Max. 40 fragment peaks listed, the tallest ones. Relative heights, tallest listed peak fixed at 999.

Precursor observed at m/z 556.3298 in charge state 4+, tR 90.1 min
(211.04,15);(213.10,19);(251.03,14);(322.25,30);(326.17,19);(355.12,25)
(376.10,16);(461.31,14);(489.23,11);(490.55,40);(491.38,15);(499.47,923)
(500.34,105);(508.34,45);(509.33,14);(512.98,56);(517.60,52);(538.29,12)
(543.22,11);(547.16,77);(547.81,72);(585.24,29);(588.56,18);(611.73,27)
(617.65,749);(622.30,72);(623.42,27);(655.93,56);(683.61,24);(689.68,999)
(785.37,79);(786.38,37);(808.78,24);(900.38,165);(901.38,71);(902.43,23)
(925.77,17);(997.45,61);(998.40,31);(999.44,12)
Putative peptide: GVTDPHFVVVKEALLQTIKK
Confidence: 0.90
PTMs: none
Precursor mass error: +3.0 ppm
Share of listed intensity explained: 47%
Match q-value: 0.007
Precursor neutral mass: 2221.290 Da
Residues the ladder does not order: G1-V2, D4-P5, V8-K20
Marked peaks:
* 490.55 = y13^3
* 808.78 = y14^2
* 585.24 = y15^3
* 655.93 = y17^3
* 689.68 = y18^3
* 355.12 = b4-H2O
* 617.65 = y16^3 or y5

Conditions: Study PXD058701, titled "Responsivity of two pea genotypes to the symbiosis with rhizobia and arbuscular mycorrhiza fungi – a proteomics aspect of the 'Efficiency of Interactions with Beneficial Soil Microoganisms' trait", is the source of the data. The sample was taken from Lathyrus oleraceus. Peptides were produced with trypsin as the protease. Which instrument and fragmentation? LTQ Orbitrap and CID. Fragment masses are of low resolution, good to about 0.5 m/z.